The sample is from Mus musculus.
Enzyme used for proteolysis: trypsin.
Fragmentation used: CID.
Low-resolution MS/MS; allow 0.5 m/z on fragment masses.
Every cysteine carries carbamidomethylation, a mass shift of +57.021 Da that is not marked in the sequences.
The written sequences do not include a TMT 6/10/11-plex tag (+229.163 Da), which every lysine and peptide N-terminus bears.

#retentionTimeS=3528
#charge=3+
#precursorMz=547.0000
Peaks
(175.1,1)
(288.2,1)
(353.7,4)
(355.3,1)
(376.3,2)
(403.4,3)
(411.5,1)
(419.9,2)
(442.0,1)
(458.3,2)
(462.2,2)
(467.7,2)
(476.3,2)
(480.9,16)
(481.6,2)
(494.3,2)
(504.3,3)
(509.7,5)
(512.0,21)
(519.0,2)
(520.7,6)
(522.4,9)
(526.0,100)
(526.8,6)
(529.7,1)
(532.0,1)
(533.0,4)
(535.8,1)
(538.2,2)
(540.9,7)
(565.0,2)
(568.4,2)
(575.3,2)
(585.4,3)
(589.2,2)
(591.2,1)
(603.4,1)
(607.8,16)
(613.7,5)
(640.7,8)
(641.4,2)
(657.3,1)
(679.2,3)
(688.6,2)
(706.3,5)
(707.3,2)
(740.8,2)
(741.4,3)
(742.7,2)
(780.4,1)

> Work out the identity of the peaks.
376.3 (y_1) | 504.3 (y_2) | 575.3 (y_3) | 476.3 (b_5 2+) | 533.0 (b_6 2+)

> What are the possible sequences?
1. RWHELLAQK | 0.95